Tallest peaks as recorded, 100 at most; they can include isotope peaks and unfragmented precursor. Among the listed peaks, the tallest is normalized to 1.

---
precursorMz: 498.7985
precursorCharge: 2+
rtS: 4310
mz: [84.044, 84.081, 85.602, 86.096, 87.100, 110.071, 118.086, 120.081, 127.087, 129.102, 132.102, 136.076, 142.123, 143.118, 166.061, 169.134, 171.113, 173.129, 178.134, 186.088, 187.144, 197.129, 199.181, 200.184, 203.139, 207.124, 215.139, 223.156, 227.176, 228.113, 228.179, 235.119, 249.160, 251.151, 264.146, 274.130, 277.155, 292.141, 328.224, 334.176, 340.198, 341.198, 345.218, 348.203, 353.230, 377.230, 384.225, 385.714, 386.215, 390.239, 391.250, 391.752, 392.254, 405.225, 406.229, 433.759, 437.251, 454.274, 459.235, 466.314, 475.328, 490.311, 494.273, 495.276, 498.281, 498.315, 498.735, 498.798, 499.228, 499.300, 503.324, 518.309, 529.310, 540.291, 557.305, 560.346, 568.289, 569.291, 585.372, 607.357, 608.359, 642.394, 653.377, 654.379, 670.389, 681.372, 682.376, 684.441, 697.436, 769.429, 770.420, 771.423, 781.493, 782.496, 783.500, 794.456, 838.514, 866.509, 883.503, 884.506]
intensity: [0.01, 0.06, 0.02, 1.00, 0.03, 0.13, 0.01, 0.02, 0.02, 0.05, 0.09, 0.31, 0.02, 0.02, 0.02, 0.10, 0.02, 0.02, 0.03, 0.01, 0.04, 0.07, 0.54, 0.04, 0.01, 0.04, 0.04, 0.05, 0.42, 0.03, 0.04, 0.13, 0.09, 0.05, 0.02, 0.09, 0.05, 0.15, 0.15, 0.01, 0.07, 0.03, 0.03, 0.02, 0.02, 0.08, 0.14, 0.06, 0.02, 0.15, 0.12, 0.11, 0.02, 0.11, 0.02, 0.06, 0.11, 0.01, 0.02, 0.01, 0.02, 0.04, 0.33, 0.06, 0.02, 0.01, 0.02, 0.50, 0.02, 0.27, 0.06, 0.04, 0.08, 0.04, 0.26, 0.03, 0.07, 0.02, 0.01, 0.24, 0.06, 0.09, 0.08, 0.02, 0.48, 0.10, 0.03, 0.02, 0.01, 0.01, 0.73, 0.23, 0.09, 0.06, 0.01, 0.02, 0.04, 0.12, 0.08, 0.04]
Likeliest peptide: LLYLGPHIA
P(correct): 0.99
Modifications: none | Molecular formula: C49H77N11O11 | Cleavages seen: 8 of 8 | Protein: Vacuole membrane protein 1 (VMP1, Q96GC9) | Location: 135-143 | Species: Homo sapiens | Measured neutral mass: 995.582 Da | Order not fixed by the main ion series: none
Ions assigned:
203.139: y2 +IA
340.198: y3 +H
437.251: y4 +P
494.273: y5 +G
607.357: y6 +L
770.420: y7 +Y
385.714: y7^2+
883.503: y8 +L
227.176: b2 +LL
390.239: b3 +Y
503.324: b4 +L
560.346: b5 +G
794.456: b7 +PH
454.274: b8^2+ +I
199.181: a2
475.328: a4
498.798: prec^2+
143.118: internal LG-CO
171.113: internal LG
207.124: internal PH-CO
223.156: internal HI-CO
235.119: internal PH
249.160: internal LY-CO
251.151: internal HI
277.155: internal LY
292.141: internal GPH
334.176: internal YLG
348.203: internal PHI
405.225: internal LGPH
86.096: immonium L/I
110.071: immonium H
136.076: immonium Y
87.100: immonium L/I 13C
200.184: a2 13C
228.179: b2 13C
341.198: y3 13C
386.215: y7^2+ 13C
406.229: internal LGPH 13C
495.276: y5 13C
499.300: prec^2+ 13C
608.359: y6 13C
771.423: y7 13C
884.506: y8 13C

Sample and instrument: Species: Homo sapiens. Experimental condition: run type: fraction series; strain: SK-N-MC expressing HLA-A*02:01; material: cells; health: Ewing sarcoma; treatment: interferon gamma; dose: 100 IU/mL; time: 24 h; extract: HLA class I peptides (bb7.2 immunoprecipitation); fraction: 5. Protease: none. MS/MS on Orbitrap Fusion, fragmentation by HCD.